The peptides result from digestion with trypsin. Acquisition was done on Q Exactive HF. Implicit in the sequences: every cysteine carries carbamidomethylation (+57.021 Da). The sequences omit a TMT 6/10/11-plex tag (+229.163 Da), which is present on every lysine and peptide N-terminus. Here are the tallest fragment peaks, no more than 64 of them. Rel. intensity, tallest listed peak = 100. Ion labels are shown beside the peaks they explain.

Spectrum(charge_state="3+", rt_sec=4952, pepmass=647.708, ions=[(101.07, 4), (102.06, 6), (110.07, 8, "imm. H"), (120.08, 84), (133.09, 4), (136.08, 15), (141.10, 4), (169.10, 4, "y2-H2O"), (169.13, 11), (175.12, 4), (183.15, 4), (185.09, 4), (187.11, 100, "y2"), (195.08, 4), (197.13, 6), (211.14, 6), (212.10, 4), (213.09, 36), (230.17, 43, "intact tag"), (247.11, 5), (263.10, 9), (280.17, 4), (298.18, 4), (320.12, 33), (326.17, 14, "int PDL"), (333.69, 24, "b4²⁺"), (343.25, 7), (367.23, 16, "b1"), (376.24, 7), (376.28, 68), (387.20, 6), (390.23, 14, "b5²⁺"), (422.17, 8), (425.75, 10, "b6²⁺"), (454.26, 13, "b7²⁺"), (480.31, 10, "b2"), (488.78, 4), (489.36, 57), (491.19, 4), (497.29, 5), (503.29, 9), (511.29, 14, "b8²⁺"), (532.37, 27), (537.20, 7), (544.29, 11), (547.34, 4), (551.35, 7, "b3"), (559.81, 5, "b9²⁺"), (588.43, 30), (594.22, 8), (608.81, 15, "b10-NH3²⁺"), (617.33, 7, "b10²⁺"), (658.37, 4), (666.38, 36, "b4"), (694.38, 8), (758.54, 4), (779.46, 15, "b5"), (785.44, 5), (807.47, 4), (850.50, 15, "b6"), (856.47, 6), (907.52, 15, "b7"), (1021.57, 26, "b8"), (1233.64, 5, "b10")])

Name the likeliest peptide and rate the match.
HIADLAGNPDLVLPVPA
Confidence in the match: 99%

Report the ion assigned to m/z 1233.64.
The peak at m/z 1233.64 comes from b10, that is, the first 10 residues (HIADLAGNPD), charge 1+.

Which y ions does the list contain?
y2.